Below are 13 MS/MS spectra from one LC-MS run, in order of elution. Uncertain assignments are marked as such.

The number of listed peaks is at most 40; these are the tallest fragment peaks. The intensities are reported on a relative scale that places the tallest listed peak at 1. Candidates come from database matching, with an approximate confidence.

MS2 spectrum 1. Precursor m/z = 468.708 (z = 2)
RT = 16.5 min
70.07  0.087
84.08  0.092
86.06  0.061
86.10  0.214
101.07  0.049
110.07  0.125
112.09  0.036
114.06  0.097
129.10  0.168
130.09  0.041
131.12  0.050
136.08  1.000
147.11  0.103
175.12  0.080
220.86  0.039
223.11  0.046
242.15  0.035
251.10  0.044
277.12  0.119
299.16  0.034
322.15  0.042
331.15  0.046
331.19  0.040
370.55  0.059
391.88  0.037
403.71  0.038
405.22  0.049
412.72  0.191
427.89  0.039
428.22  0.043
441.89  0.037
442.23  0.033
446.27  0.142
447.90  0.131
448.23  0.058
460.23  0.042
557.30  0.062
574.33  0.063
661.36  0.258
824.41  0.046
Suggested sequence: LQEDEM(+15.99)R
Estimated confidence: 90%
Fragment matches: 86.10 imm L/I, 175.12 y1, 101.07 imm Q, 322.15 y2, 112.09 imm R-NH3, 242.15 b2

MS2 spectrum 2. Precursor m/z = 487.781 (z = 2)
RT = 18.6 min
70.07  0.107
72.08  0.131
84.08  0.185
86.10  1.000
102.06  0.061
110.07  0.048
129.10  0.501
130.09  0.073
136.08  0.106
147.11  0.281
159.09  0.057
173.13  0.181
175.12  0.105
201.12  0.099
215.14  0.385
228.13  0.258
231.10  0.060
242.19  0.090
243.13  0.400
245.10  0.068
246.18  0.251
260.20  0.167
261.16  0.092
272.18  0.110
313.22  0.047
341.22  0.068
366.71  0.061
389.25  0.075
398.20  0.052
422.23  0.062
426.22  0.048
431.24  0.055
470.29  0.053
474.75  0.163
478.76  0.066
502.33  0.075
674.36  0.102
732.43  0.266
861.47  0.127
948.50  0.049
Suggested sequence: IETEIKNK
Estimated confidence: 99%
Fragment matches: 86.10 imm L/I, 129.10 y1-H2O, 243.13 b2, 215.14 a2, 147.11 y1, 732.43 y6, 84.08 imm K-NH3, 861.47 y7, 261.16 y2, 242.19 int(IK), 502.33 y4, 389.25 y3, 130.09 y1-NH3, 422.23 y7-H2O(2+), 102.06 imm E, 366.71 y6(2+), 231.10 int(ET), 431.24 y7(2+)

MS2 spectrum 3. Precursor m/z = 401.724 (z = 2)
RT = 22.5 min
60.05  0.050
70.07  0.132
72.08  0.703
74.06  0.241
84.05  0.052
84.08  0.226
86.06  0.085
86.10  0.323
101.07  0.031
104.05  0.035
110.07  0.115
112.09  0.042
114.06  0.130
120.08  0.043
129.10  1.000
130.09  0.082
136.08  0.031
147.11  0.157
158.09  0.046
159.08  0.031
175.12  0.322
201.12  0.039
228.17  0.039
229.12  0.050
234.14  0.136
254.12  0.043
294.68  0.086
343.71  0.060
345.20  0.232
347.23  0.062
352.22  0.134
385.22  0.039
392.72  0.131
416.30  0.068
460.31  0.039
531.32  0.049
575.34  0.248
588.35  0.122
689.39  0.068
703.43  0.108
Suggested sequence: (+42.01)-ATGDLKR
Estimated confidence: 99%
Fragment matches: 86.10 imm L/I, 175.12 y1, 74.06 imm T, 345.20 y6(2+), 84.08 imm K-NH3, 392.72 prec-H2O(2+), 114.06 b1, 588.35 y5, 294.68 y5(2+), 86.06 a1, 416.30 y3, 689.39 y6, 531.32 y4, 158.09 y1-NH3, 254.12 b3-H2O, 112.09 imm R-NH3

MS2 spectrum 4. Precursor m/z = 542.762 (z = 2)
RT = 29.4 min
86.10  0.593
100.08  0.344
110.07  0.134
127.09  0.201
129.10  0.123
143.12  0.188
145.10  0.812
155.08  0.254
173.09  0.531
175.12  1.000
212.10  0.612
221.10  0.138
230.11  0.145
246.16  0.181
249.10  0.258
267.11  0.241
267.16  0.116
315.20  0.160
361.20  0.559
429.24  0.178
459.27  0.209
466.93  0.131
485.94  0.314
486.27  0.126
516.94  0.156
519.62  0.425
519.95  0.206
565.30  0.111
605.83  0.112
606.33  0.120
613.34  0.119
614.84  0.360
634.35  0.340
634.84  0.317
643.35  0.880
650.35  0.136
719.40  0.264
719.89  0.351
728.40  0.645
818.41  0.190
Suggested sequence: EHQTLDWR
Estimated confidence: 90%
Fragment matches: 175.12 y1, 86.10 imm L/I, 361.20 y2, 249.10 b2-H2O, 267.11 b2, 818.41 y6, 110.07 imm H

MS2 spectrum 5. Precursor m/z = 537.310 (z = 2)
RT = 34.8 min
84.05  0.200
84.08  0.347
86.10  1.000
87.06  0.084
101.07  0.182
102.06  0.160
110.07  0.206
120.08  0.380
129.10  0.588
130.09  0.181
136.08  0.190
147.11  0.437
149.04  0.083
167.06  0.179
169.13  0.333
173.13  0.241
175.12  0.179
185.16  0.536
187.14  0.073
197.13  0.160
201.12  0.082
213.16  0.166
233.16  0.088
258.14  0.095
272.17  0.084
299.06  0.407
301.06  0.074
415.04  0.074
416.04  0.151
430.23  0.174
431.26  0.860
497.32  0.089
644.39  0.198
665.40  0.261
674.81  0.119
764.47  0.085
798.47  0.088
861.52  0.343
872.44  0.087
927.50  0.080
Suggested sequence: NRLIFPGEK
Estimated confidence: 98%
Fragment matches: 86.10 imm L/I, 129.10 y1-H2O, 147.11 y1, 120.08 imm F, 84.08 imm K-NH3, 84.05 imm E-H2O, 644.39 b5, 130.09 y1-NH3, 430.23 y4, 102.06 imm E, 258.14 y2-H2O, 497.32 b4, 798.47 b7, 87.06 a1, 927.50 b8

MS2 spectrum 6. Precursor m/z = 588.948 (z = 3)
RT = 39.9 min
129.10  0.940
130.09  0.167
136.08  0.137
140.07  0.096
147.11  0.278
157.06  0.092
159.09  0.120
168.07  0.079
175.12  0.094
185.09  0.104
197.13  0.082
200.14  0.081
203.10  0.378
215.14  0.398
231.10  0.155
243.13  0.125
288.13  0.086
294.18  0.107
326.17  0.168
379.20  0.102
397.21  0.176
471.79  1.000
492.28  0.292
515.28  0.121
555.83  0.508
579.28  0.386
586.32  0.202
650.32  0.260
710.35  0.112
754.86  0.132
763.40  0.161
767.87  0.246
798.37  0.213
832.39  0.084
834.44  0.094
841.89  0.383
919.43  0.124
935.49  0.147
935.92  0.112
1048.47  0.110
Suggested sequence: TEDNGPKEDSSLPTFK
Estimated confidence: 90%
Fragment matches: 129.10 y1-H2O, 203.10 a2, 492.28 y4, 147.11 y1, 767.87 y14(2+), 130.09 y1-NH3, 231.10 b2, 294.18 y2, 832.39 y15(2+)
Likely interfering peptide: EITALAPSTM(+15.99)K [z=2] - 243.13 b2, 579.28 y5, 650.32 y6, 763.40 y7, 834.44 y8

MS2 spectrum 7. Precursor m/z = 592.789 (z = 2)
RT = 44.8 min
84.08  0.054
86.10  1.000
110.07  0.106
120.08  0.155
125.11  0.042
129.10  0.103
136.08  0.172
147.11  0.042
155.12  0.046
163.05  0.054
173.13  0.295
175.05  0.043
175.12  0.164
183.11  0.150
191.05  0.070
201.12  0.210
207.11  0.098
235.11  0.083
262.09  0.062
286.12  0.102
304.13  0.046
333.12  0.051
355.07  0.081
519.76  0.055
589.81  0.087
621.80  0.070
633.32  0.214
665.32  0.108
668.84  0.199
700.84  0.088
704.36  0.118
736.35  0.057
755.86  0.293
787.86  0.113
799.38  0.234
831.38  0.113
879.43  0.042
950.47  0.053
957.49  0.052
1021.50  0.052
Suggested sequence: YAASENIFNR
Estimated confidence: 90%
Fragment matches: 86.10 imm L/I, 136.08 imm Y, 175.12 y1, 120.08 imm F, 207.11 a2, 235.11 b2, 950.47 y8, 1021.50 y9, 879.43 y7

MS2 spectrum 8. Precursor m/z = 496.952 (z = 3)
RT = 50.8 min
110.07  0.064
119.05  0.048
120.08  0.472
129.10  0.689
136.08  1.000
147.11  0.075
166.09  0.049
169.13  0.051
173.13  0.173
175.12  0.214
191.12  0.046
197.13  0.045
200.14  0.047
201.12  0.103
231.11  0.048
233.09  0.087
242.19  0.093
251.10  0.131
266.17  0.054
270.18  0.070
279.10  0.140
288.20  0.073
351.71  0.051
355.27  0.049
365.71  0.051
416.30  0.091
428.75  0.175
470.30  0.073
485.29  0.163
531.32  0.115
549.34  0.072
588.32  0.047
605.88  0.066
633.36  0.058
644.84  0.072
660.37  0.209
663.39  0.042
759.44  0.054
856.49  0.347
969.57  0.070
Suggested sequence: DLSRAVTILEMIK
Estimated confidence: 90%
Fragment matches: 129.10 y1-H2O, 856.49 b8, 428.75 b8(2+), 485.29 b9(2+), 201.12 a2, 242.19 y2-H2O, 147.11 y1, 969.57 b9, 633.36 y5

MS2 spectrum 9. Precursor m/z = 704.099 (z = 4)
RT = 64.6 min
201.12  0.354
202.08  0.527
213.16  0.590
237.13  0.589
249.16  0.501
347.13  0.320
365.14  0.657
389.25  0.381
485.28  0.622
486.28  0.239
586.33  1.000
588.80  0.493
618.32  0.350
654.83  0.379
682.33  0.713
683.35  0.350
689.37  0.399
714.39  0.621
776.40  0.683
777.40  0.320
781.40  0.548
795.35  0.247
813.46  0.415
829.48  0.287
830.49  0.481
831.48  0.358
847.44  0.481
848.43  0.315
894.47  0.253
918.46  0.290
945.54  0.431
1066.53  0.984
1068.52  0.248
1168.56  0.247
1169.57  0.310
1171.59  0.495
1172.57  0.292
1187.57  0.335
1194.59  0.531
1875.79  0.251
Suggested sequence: NSYIAYIEDHSGNGTFVNTELVGKGK
Estimated confidence: 60%
Fragment matches: 365.14 b3, 202.08 b2, 945.54 y9, 389.25 y4, 347.13 b3-H2O

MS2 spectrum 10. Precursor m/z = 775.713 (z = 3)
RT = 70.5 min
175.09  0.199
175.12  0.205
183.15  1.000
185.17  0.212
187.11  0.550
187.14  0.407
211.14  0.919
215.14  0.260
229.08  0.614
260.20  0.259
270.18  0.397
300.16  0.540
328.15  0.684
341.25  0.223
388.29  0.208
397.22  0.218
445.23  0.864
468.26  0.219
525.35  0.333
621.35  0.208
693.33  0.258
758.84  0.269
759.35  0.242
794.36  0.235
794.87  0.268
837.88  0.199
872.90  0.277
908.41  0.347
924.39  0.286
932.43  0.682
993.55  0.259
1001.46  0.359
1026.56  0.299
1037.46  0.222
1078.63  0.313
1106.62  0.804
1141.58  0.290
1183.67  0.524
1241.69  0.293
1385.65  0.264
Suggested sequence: IPIWAAANYANAHPWQQMDK
Estimated confidence: 90%
Fragment matches: 183.15 a2, 211.14 b2, 932.43 y7, 1001.46 y17(2+), 908.41 y16(2+), 872.90 y15(2+), 468.26 int(PIWA), 397.22 int(PIW)

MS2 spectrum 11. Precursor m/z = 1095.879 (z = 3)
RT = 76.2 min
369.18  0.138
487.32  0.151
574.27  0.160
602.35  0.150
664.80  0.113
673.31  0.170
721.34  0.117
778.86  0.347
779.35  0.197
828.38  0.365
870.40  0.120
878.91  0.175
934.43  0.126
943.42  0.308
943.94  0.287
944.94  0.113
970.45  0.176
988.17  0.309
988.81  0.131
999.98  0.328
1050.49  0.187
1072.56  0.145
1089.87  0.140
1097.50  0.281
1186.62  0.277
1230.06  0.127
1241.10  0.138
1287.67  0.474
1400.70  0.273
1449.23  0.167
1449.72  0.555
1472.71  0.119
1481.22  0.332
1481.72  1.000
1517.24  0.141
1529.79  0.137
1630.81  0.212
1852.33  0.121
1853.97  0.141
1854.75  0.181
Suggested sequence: TDKPRQEDKDDLDVTELTNEDLLDQLVK
Estimated confidence: 90%
Fragment matches: 1287.67 y11, 828.38 b14(2+), 778.86 b13(2+), 999.98 b17(2+), 1186.62 y10, 970.45 b8, 878.91 b15(2+), 487.32 y4, 602.35 y5, 1089.87 prec-H2O(3+), 1529.79 y13, 934.43 b16-H2O(2+), 870.40 b15-NH3(2+), 721.34 b12(2+), 664.80 b11(2+)

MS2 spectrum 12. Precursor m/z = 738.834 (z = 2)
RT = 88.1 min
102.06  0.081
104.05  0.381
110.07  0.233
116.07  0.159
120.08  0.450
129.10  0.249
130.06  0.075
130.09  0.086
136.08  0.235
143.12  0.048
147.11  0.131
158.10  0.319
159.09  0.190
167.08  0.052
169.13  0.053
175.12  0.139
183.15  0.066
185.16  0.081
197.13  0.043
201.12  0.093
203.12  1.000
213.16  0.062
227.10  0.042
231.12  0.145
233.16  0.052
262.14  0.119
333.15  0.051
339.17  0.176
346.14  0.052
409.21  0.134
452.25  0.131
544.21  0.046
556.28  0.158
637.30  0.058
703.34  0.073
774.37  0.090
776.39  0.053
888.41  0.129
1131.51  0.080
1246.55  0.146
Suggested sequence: MVDGWNAFFFDK
Estimated confidence: 99%
Fragment matches: 203.12 a2, 120.08 imm F, 104.05 imm M, 129.10 y1-H2O, 159.09 imm W, 556.28 y4, 1246.55 y10, 231.12 b2, 409.21 y3, 147.11 y1, 888.41 y7, 262.14 y2, 774.37 y6, 130.09 y1-NH3, 1131.51 y9, 703.34 y5, 346.14 b3, 333.15 int(NAF)

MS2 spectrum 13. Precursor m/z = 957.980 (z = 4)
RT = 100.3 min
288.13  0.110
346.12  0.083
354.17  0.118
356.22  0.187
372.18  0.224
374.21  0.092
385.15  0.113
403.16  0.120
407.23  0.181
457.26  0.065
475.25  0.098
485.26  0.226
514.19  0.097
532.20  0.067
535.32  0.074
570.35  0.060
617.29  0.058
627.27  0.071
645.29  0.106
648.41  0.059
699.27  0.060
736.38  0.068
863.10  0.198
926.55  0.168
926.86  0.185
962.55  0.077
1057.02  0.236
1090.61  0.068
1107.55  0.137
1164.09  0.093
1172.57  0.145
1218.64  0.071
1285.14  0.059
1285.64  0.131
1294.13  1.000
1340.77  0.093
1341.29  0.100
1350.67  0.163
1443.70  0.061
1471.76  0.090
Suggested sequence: LLEELEDTWLPYLTPKDDEFYQQWQLKYPK
Estimated confidence: 90%
Fragment matches: 1294.13 y20(2+), 1057.02 y16(2+), 485.26 b4, 372.18 int(LEE), 863.10 y20(3+), 356.22 b3, 407.23 y3, 1350.67 y21(2+), 1107.55 y17(2+), 1285.64 y20-NH3(2+), 403.16 int(DTW), 354.17 int(LEE-H2O), 385.15 int(DTW-H2O), 288.13 int(TW), 475.25 int(PYLT), 1164.09 y18(2+), 374.21 int(LPY), 346.12 int(EDT), 962.55 y7, 535.32 y4, 1090.61 y8, 532.20 int(EDTW), 1443.70 y22(2+), 648.41 y5, 1285.14 y20-H2O(2+)

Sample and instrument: The sample material stems from Homo sapiens. The study asks which proteins interact with the previously uncharacterised protein CYYR1. HEK293 cells were transfected with GFP-CYYR1 or GFP alone, and lysates were purified on GFP-Trap resin and compared by label-free quantitative proteomics, with five biological replicates per condition. GFP-Trap pull-down from transfected HEK293 lysates, on-bead trypsin/LysC digestion, C18 StageTip desalting; nanoLC (50 cm C18, 91 min gradient) on Q Exactive HF-X, data-dependent top-20 HCD, label-free quantification. The protease used was trypsin. Acquired on Q Exactive HF-X with HCD.